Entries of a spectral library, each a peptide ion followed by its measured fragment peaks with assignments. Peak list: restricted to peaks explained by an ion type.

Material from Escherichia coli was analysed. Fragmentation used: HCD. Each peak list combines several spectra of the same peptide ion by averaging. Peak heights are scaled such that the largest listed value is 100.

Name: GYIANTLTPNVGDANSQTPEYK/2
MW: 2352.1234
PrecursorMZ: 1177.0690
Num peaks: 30
193.098 9 a(2)
212.103 12 internal PN
221.093 12 b(2)
227.103 10 internal PE
269.125 7 internal ANT-18
287.135 9 internal ANT
310.177 19 y(2)
311.174 9 internal PNV
334.177 22 b(3)
405.215 6 b(4)
518.262 6 y(4)-18
536.273 46 y(4)
602.294 8 b(6)-18
603.279 13 b(6)-17
620.306 8 b(6)
637.320 13 y(5)
715.380 6 b(7)-18
716.365 13 b(7)-17
816.427 10 b(8)-18
817.414 17 b(8)-17
834.434 6 b(8)
852.410 10 y(7)
1037.492 16 y(9)
1209.540 26 y(11)
1308.611 7 y(12)
1422.657 6 y(13)
1502.685 13 y(14)-17
1519.707 100 y(14)
1620.752 30 y(15)
1733.832 10 y(16)
Certainty: 99%

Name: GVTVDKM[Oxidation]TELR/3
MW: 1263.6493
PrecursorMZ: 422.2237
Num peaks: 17
129.103 100 a(2)
157.098 18 b(2)
175.120 11 y(1)
244.131 6 internal DK
288.205 13 y(2)
397.218 8 y(6)^2+
417.249 3 y(3)
445.725 4 y(7)-18^2+
454.732 18 y(7)^2+
504.266 7 y(8)^2+
518.297 8 y(4)
522.791 13 y(9)-64^2+
554.791 19 y(9)^2+
601.333 8 y(5)-64
665.332 7 y(5)
844.456 9 y(7)-64
908.456 9 y(7)
Certainty: 99%